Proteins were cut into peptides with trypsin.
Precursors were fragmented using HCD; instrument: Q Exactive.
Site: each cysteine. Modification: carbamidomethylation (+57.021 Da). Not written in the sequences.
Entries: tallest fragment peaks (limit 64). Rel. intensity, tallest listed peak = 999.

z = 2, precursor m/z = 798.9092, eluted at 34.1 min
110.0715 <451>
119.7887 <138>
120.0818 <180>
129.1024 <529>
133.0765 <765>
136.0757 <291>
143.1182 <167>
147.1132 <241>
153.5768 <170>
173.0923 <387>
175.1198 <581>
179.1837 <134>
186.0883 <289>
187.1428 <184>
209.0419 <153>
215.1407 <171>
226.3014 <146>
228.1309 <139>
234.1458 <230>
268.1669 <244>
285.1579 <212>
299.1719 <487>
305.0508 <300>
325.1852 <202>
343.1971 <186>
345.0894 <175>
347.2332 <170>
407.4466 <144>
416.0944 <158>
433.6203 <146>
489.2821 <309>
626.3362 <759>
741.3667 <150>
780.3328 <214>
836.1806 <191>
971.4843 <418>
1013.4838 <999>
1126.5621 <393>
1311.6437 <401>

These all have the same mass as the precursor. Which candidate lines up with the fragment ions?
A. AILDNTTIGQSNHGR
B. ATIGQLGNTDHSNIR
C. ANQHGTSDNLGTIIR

Candidate B, ATIGQLGNTDHSNIR. b and y ions matched: 1 for A, 10 for B and 2 for C.

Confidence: 0.99
Peaks accounted for: 110.0715 = immonium H; 173.0923 = b2; 175.1198 = y1; 186.0883 = internal GQ; 187.1428 = internal TI-CO; 215.1407 = internal TI; 268.1669 = b3-H2O; 285.1579 = internal LGN; 299.1719 = internal IGQ; 325.1852 = b4-H2O; 343.1971 = b4; 489.2821 = y4; 626.3362 = y5; 741.3667 = y6; 971.4843 = b10; 1013.4838 = y9; 1126.5621 = y10; 1311.6437 = y12